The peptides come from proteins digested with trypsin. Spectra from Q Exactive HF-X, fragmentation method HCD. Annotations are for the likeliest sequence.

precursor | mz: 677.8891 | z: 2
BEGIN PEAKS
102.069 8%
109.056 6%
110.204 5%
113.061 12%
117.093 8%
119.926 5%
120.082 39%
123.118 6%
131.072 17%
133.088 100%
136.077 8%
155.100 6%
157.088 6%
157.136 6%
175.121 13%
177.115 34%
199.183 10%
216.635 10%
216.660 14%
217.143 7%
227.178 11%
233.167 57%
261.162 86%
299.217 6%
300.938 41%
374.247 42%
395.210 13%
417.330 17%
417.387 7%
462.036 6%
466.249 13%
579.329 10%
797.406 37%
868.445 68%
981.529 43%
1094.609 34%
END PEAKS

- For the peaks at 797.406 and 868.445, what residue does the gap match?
  A residue mass of 71.037, that of alanine (A), matches the observed gap of 71.039.

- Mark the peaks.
  y(1): 175.121
y(3): 395.210
y(4): 466.249
y(5): 579.329
y(7): 797.406
y(8): 868.445
y(9): 981.529
y(10): 1094.609
b(2): 261.162
b(3): 374.247
a(2): 233.167
internal LL-CO: 199.183
internal LL: 227.178
immonium F: 120.082
immonium Y: 136.077

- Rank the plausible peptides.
  LFLLASMLAGYR - near certain, 99%